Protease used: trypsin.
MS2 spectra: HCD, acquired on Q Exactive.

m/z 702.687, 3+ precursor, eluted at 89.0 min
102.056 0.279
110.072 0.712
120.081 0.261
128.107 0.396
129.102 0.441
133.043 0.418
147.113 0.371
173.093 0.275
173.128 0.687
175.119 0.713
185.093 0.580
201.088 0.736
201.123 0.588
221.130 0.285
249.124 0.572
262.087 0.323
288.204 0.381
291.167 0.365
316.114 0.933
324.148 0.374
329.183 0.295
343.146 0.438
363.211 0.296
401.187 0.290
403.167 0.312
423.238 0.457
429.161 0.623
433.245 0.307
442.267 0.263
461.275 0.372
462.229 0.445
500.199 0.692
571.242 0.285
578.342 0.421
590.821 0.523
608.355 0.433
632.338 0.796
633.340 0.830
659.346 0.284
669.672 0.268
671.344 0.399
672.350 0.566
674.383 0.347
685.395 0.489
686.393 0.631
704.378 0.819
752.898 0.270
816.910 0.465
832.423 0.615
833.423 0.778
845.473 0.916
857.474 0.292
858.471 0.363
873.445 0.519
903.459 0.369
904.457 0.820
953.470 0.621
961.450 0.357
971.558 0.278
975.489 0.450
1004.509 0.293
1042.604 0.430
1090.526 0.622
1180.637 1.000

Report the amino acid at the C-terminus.
Lysine, i.e. K.

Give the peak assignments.
102.056,imm. E
110.072,imm. H
129.102,y1-H2O
133.043,imm. C(cam)
147.113,y1
173.128,a2
201.123,b2
291.167,y3
343.146,b3-H2O
403.167,int C(+57.02)LE
423.238,y9++
461.275,y5
590.821,y12++
659.346,y13++
816.910,y15++
845.473,y9
873.445,y16++
953.470,y17++
1180.637,y12

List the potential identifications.
* VTC(+57.02)LEWHPTHPSTVAVGSK | secure

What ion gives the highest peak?
The ion observed at m/z 1180.637 is y12. It represents the last 12 residues (PTHPSTVAVGSK), charge 1+.

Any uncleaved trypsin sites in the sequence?
The peptide contains none.